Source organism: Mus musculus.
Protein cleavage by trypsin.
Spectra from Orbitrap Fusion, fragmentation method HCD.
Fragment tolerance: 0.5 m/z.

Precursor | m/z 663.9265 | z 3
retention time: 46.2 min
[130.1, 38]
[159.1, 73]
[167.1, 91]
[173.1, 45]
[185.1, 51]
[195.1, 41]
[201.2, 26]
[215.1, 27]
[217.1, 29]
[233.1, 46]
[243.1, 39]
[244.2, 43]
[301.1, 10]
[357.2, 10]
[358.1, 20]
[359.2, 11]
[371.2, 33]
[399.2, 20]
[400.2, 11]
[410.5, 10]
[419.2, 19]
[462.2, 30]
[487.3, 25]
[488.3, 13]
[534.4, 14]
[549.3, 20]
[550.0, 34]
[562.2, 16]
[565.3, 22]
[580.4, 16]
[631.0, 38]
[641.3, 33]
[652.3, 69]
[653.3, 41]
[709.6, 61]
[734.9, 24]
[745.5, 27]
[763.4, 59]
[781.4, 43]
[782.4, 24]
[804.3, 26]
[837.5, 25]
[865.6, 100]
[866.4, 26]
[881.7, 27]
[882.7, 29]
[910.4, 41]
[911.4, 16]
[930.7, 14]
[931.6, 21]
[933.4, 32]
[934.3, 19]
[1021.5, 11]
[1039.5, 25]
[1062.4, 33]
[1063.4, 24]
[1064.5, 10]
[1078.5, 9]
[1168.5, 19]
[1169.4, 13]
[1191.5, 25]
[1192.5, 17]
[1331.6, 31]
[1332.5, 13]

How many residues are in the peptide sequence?
It contains 16 residues.

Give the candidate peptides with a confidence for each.
EMGFGHYEEEESCWEK, probability 99%

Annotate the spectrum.
| m/z | ion |
|---|---|
| 462.2 | y3 |
| 565.3 | y4 |
| 652.3 | y5 |
| 781.4 | y6 |
| 910.4 | y7 |
| 1039.5 | y8 |
| 1168.5 | y9 |
| 1331.6 | y10 |
| 734.9 | y11++ |
| 763.4 | y12++ |
| 865.6 | y14++ |
| 930.7 | y15++ |
| 130.1 | y1-NH3 |
| 1021.5 | y8-H2O |
| 243.1 | b2-H2O |
| 641.3 | b6-H2O |
| 804.3 | b7-H2O |
| 933.4 | b8-H2O |
| 1062.4 | b9-H2O |
| 1191.5 | b10-H2O |
| 233.1 | a2 |
| 159.1 | W immonium |
| 782.4 | y6 isotope |
| 911.4 | y7 isotope |
| 934.3 | b8-H2O isotope |
| 1063.4 | b9-H2O isotope |
| 1169.4 | y9 isotope |
| 1192.5 | b10-H2O isotope |
| 1332.5 | y10 isotope |

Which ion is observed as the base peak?
That peak, m/z 865.6, is y14++: the last 14 residues (GFGHYEEEESCWEK), charge 2+.

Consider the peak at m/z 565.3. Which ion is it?
At m/z 565.3: y4, corresponding to the last 4 residues (CWEK), charge 1+.

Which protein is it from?
Peptidyl-prolyl cis-trans isomerase-like 4 (Ppil4, Q9CXG3), residues 414 to 429.